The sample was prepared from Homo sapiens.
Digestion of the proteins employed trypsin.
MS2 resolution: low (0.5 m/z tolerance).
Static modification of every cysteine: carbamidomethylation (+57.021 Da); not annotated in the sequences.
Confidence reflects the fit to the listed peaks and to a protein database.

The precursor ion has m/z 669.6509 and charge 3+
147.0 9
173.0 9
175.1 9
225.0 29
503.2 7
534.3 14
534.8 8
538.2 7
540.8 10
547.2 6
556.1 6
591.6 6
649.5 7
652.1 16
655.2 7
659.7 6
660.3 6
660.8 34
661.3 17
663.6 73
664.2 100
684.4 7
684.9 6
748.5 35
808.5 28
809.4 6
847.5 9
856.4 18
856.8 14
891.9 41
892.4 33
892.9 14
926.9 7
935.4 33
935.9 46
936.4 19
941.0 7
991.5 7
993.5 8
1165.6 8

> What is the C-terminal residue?
R (arginine).

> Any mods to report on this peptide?
The answer is no.

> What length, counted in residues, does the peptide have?
Residues: 19.

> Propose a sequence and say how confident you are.
HSASQEGQDTIRGHPGSSR (99%)

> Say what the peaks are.
663.6 prec-H2O³⁺ | 935.9 y18²⁺ | 891.9 y17²⁺ | 225.0 b2 | 808.5 b8-NH3 | 856.4 y16²⁺ | 534.3 y10²⁺ | 175.1 y1 | 847.5 y16-H2O²⁺ | 1165.6 y11-NH3 | 503.2 y5 | 809.4 b8-NH3 iso1

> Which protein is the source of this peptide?
Filaggrin (FLG, P20930), residues 506 to 524.